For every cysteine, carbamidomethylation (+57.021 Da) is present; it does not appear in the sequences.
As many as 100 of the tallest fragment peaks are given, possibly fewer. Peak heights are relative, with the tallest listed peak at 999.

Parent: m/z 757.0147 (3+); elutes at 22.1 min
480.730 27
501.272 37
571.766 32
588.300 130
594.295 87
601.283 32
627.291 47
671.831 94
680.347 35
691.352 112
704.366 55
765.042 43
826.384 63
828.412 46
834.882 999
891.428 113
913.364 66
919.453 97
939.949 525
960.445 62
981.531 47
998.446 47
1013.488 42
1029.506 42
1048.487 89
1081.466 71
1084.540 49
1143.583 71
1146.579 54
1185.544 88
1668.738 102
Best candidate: SSTDPLPEQEHEYPAPAASDK (prob. 90%)
Formula: C97H145N25O38 | Calculated mass: 2268.0182 Da | Mass error: +1.8 ppm | Intensity explained: 64% | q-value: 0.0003 | Precursor neutral mass: 2268.022 Da | Residues the ladder does not order: S1-D4, P7-E10, Y13-A15, P16-K21
Peaks accounted for:
* 834.882 = y15 2+
* 939.949 = y17 2+
* 588.300 = y6
* 891.428 = y16 2+
* 1668.738 = y15
* 919.453 = y9
* 1048.487 = y10
* 1185.544 = y11
* 601.283 = b6

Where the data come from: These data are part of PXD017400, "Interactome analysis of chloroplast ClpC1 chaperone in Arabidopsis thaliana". The material is from Arabidopsis thaliana. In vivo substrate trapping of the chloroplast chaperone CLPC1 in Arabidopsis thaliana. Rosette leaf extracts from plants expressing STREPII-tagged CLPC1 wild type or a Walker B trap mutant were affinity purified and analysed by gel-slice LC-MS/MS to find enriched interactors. Experimental condition: material: rosette leaf, StrepTactin affinity eluate. Enzyme used for proteolysis: trypsin. Acquired on Q Exactive.